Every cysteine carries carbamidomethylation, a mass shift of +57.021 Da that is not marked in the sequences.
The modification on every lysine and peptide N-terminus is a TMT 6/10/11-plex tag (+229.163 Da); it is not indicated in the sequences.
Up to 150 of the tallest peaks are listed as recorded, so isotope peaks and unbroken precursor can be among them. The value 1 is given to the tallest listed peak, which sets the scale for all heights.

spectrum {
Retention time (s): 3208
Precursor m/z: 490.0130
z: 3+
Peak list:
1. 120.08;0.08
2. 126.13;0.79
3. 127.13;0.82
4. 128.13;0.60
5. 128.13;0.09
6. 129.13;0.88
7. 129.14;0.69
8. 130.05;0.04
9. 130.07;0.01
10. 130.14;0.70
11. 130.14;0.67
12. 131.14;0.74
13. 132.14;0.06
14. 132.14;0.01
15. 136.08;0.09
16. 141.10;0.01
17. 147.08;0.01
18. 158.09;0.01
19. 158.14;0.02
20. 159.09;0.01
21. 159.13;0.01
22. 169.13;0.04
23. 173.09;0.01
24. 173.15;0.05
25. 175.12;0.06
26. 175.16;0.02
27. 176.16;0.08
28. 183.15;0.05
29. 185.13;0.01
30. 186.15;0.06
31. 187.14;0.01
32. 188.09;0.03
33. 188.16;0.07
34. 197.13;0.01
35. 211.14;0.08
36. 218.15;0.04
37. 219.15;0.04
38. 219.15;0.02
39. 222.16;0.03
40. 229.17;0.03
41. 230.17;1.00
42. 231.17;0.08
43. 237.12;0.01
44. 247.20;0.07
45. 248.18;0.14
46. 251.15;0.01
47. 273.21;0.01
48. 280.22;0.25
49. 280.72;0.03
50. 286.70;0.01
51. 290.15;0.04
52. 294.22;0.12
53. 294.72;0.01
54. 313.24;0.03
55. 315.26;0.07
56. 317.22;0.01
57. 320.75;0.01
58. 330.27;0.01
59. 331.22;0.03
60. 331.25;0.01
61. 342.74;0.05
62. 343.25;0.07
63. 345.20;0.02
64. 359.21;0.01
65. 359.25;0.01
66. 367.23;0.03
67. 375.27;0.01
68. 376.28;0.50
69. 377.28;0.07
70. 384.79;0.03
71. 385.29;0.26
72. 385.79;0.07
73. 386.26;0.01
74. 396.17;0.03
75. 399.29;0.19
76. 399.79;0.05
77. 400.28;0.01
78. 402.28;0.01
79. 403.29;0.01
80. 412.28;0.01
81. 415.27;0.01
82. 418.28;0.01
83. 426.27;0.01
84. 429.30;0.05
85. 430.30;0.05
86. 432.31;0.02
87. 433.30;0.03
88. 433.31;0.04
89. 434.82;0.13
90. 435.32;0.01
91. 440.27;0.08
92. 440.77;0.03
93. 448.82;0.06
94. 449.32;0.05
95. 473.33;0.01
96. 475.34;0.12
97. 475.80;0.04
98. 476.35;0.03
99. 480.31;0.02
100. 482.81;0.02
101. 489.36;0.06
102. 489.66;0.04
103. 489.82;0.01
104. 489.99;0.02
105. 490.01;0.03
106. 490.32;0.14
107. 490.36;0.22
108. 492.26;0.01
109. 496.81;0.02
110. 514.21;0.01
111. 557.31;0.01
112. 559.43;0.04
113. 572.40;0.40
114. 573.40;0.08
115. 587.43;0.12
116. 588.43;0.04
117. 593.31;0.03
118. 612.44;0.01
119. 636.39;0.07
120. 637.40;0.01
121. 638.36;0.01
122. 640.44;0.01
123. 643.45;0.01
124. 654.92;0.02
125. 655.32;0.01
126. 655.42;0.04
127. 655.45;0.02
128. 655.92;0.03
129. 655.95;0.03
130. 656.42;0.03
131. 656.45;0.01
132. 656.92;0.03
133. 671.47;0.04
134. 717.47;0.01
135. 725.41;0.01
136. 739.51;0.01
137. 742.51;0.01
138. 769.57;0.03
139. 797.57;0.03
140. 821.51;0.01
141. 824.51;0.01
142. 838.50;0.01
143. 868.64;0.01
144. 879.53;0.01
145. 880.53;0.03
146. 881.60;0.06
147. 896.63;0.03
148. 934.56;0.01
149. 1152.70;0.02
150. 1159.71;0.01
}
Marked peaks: y1 376.28 | y2 475.34 | y3 572.40 | y3²⁺ 286.70 | y4 671.47 | y6 881.60 | b1 587.43 | b1²⁺ 294.22 | b2²⁺ 342.74 | b3 797.57 | b3²⁺ 399.29 | b4 896.63 | b4²⁺ 448.82 | y1-NH3 359.25 | a1 559.43 | a3 769.57 | a4 868.64 | precursor³⁺ 490.01 | whole tag 230.17 | tag reporter 126.13 | tag reporter 127.13 | tag reporter 128.13 | tag reporter 128.13 | tag reporter 129.13 | tag reporter 129.14 | tag reporter 130.14 | tag reporter 130.14 | tag reporter 131.14 | tag reporter iso1 132.14 | whole tag iso1 231.17 | b1²⁺ iso1 294.72 | y1 iso1 377.28 | b3²⁺ iso1 399.79 | b4²⁺ iso1 449.32 | y2 iso1 476.35 | y3 iso1 573.40 | b1 iso1 588.43
Best hit: KPLVPVK
Estimated confidence: 0.99
Mods: only the fixed ones | Monoisotopic mass: 1467.0157 Da | Mass error: +1.0 ppm | Share of listed intensity explained: 70% | Bond coverage: 6 of 6 | Observed mass: 1467.017 Da | Residues the ladder does not order: none

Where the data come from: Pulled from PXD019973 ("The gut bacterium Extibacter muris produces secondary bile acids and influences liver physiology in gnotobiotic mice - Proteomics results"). In terms of species, the sample is from Mus musculus. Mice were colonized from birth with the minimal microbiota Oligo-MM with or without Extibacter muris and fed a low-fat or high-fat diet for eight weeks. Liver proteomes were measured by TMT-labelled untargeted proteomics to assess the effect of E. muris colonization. Recorded for this sample: material: liver. Protease used: trypsin. Tandem mass spectra were obtained on Q Exactive HF.